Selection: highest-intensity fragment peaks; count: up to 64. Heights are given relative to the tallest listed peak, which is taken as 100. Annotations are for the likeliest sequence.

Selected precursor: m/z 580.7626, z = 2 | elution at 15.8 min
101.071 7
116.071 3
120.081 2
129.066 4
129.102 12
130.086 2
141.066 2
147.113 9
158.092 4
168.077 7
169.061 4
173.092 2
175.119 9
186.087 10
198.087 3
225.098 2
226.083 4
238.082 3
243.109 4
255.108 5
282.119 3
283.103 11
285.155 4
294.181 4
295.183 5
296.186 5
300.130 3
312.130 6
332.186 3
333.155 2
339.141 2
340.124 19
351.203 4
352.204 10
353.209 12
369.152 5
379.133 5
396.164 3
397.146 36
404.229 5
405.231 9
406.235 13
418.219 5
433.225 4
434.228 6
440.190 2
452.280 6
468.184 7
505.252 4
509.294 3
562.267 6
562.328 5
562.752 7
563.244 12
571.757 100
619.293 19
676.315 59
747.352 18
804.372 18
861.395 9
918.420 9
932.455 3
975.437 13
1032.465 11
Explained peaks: {"y1": 175.119, "y3": 418.219, "y4": 505.252, "y5": 562.267, "y6": 619.293, "y7": 676.315, "y8": 747.352, "y9": 804.372, "y10": 861.395, "y11": 918.420, "y12": 975.437, "y13": 1032.465, "b2": 186.087, "b3": 243.109, "b4": 300.130, "b2-18": 168.077, "b2-17": 169.061, "b3-18": 225.098, "b3-17": 226.083, "b4-18": 282.119, "b4-17": 283.103, "b5-18": 339.141, "b5-17": 340.124, "b6-18": 396.164, "b6-17": 397.146, "b7-17": 468.184, "a1": 101.071, "a2": 158.092, "p-18^2+": 571.757, "internal GA": 129.066}
Matches:
* QGGGGGAGGGSGWR (0.99)
Bond coverage: 12 of 13
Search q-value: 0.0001
Order not fixed by the main ion series: G12-W13

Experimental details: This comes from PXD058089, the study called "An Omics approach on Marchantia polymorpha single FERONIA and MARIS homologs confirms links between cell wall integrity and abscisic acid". The origin of the sample is Marchantia polymorpha. Sample conditions: run type: fraction series; material: thallus with rhizoids; pooled conditions: Tak-1, Tak-2, Mpfer-1, Mpmri-1; extract: strong cation exchange fractionation; fraction: SCX fraction 5. Proteins were proteolysed with trypsin. Measured on Q Exactive Plus (HCD).